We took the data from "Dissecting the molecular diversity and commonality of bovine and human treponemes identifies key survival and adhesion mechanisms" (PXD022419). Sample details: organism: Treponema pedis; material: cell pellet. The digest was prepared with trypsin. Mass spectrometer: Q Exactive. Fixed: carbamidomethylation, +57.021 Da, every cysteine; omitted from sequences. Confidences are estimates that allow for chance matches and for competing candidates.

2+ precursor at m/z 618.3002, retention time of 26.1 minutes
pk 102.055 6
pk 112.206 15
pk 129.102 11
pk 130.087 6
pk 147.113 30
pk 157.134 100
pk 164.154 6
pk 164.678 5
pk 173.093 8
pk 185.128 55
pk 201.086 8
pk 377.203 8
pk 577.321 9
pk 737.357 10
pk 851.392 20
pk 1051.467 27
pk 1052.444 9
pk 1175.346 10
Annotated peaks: 147.11 y(1) +K; 377.20 y(3) +TE; 577.32 y(5) +SL; 851.39 y(7) +NC; 1051.47 y(9) +AE; 185.13 b(2) +AL; 129.10 y(1)-H2O; 130.09 y(1)-NH3; 157.13 a(2); 173.09 int. AE-CO; 201.09 int. AE; 102.06 imm(E)
Candidate: ALAENCSLTEK
Confidence in the match: confident
Mods: only the fixed ones
Chemical formula: C50H86N14O20S
Calculated monoisotopic mass: 1234.5864 Da
Error: -0.4 ppm
Bonds covered: 5 of 10
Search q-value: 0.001
Observed mass: 1234.586 Da